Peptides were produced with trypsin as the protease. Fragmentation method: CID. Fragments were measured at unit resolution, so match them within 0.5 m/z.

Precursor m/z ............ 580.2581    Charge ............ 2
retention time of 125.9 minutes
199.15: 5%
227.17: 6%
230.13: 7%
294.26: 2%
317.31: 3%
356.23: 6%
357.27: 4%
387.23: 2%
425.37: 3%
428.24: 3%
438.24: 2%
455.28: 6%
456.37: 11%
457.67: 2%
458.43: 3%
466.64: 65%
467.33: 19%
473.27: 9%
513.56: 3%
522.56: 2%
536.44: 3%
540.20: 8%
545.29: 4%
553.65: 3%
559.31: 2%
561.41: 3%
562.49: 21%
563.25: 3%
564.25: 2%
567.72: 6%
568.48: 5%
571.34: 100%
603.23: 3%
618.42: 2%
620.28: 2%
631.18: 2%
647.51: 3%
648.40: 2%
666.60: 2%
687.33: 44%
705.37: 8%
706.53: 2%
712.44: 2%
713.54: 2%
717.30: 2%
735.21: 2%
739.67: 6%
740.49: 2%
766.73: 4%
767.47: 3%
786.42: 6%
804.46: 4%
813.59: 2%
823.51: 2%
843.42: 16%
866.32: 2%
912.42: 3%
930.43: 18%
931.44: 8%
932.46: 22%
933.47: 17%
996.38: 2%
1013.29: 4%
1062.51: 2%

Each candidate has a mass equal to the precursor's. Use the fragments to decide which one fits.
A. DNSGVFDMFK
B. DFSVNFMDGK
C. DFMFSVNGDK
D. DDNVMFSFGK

A, namely DNSGVFDMFK.

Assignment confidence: very strong, 99%
Matched peaks:
y2 +FK 294.26
y3 +M 425.37
y4 +D 540.20
y5 +F 687.33
y6 +V 786.42
y7 +G 843.42
y8 +S 930.43
b2 +DN 230.13
b5 +SGV 473.27
b6 +F 620.28
b7 +D 735.21
b8 +M 866.32
y8-H2O 912.42
b4-H2O 356.23
b5-H2O 455.28
b6-NH3 603.23
b7-H2O 717.30
b9-NH3 996.38
prec-H2O^2+ 571.34
y8 isotope 931.44